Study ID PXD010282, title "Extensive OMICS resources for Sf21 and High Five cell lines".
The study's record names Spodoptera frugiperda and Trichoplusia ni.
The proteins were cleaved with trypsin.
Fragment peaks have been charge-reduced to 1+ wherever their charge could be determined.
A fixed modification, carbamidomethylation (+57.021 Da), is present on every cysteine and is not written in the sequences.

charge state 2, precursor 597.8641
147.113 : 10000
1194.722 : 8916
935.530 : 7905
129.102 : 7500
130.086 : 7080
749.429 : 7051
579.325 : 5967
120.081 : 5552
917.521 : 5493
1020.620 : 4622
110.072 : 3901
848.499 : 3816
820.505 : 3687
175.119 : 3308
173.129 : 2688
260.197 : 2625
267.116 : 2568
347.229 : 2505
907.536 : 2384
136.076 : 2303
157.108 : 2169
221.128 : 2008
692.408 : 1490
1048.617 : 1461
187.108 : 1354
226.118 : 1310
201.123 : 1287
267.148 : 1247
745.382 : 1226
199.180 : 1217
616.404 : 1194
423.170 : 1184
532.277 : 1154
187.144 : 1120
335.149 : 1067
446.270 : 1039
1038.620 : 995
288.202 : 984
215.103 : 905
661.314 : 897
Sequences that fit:
  RPPIDLGVSIK	0.99
PTMs: none; Molecular formula: C54H95N15O15; Precursor error: +0.4 ppm; Intensity explained: 72%; Cleavages seen: 7 of 10; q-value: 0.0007
Ion assignments:
| m/z | ion |
|---|---|
| 129.10 | y(1)-H2O |
| 130.09 | y(1)-NH3 |
| 147.11 | y(1) |
| 173.13 | internal SI-CO |
| 187.11 | internal VS |
| 201.12 | internal SI |
| 260.20 | y(2) |
| 347.23 | y(3) |
| 579.33 | b(5) |
| 616.40 | y(6) |
| 692.41 | b(6) |
| 749.43 | b(7) |
| 820.51 | a(8) |
| 848.50 | b(8) |
| 907.54 | a(9) |
| 917.52 | b(9)-H2O |
| 935.53 | b(9) |
| 1020.62 | a(10) |
| 1038.62 | y(10) |
| 1048.62 | b(10) |
| 1194.72 | precursor |